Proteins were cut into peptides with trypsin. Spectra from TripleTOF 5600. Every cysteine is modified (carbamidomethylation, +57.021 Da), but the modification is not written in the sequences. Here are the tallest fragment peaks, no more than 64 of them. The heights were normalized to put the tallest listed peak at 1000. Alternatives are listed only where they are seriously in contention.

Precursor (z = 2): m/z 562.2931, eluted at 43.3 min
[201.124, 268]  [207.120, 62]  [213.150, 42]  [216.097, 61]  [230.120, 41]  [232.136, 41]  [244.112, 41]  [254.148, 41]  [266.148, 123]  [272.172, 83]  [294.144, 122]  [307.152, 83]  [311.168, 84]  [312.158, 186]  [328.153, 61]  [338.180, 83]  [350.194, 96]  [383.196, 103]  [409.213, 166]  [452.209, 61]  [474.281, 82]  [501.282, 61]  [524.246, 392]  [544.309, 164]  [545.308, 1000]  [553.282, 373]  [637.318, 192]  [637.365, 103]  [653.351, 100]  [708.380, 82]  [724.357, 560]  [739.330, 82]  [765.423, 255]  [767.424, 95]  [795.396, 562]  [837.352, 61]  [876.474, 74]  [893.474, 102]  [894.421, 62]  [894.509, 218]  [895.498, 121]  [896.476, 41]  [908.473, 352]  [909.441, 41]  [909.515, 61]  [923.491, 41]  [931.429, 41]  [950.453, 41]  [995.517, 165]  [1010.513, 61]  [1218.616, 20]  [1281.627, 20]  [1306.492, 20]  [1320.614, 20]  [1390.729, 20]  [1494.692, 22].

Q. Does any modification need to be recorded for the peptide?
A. No, none.

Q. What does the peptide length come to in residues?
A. Its length is 10 residues.

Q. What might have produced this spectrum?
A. QSLASIDAYR
Match confidence: 0.99
Runners-up: none in contention

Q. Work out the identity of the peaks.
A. y2 (338.180); y3 (409.213); y4 (524.246); y5 (637.318); y6 (724.357); y7 (795.396); y8 (908.473); y9 (995.517); b2 (216.097); b3-H2O (311.168); b3-NH3 (312.158); b4-NH3 (383.196); b9-H2O (931.429); precursor-H2O++ (553.282); int. SL (201.124)

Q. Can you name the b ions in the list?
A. b2.

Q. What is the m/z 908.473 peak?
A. Peak at m/z 908.473, assigned y8: the last 8 residues (LASIDAYR), charge 1+.

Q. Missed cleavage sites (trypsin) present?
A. No missed cleavages.

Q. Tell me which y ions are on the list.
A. y2, y3, y4, y5, y6, y7, y8 and y9.